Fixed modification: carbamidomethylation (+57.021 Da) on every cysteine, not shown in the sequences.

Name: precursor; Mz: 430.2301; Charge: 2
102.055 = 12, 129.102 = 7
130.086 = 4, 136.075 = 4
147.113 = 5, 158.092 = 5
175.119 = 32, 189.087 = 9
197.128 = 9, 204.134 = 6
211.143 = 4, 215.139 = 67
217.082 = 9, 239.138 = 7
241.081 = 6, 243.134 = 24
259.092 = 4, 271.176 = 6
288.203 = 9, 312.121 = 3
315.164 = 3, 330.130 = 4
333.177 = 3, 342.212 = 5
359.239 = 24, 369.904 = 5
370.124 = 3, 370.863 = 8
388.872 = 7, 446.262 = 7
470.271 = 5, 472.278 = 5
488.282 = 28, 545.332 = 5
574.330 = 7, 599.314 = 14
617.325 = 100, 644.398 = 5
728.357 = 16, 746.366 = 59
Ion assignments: 175.119 [y1 +R], 288.203 [y2 +L], 359.239 [y3 +A], 488.282 [y4 +E], 617.325 [y5 +E], 746.366 [y6 +E], 243.134 [b2 +LE], 158.092 [y1-NH3], 271.176 [y2-NH3], 342.212 [y3-NH3], 470.271 [y4-H2O], 599.314 [y5-H2O], 728.357 [y6-H2O], 215.139 [a2], 241.081 [int(EE-H2O)], 259.092 [int(EE)], 312.121 [int(EEA-H2O)], 330.130 [int(EEA)], 102.055 [E immonium]
Sequences that fit:
* LEEEALR 99%
Formula: C36H62N10O14 | Precursor error: +1.1 ppm | Share of listed intensity explained: 78% | Bond coverage: 6 of 6 | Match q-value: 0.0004 | From protein: Coiled-coil domain-containing protein 12 (CCDC12, Q8WUD4) | Position in protein: 11-17 | Precursor neutral mass: 858.446 Da | Order not fixed by the main ion series: none

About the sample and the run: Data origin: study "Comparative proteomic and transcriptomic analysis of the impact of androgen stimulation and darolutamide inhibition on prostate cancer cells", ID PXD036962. The sample under study is from Homo sapiens. Experimental condition: strain: VCaP; material: prostate cancer cell line. The digestion used trypsin. Fragmentation by HCD; spectra measured on Q Exactive Plus.